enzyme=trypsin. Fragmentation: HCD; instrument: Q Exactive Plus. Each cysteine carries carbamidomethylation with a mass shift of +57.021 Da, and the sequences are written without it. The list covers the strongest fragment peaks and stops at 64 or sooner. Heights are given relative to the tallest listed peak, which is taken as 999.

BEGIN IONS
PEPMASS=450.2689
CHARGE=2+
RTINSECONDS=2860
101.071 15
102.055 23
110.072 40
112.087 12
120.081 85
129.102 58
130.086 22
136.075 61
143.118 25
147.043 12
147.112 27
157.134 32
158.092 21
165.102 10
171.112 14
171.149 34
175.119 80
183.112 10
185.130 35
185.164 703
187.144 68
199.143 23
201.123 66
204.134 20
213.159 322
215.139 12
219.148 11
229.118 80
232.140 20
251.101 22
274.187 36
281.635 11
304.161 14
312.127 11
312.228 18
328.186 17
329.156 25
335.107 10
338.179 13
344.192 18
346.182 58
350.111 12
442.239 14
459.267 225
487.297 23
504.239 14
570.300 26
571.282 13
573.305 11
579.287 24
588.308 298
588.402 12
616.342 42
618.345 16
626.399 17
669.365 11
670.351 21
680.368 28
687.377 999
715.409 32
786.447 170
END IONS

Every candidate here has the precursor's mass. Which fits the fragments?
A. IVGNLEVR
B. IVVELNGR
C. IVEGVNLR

Choose B, IVVELNGR.

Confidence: 0.99
What each peak is: imm. E at 102.055, imm. R-17 at 112.087, y1-17 at 158.092, int. VV-28 at 171.149, y1 at 175.119, a2 at 185.164, int. VV at 199.143, int. VE-28 at 201.123, b2 at 213.159, int. VE at 229.118, y2 at 232.140, b3 at 312.228, int. VVE at 328.186, y3-17 at 329.156, y6^2 at 344.192, y3 at 346.182, y4-17 at 442.239, y4 at 459.267, y5-18 at 570.300, y5-17 at 571.282, y5 at 588.308, y6-18 at 669.365, y6-17 at 670.351, y6 at 687.377, y7 at 786.447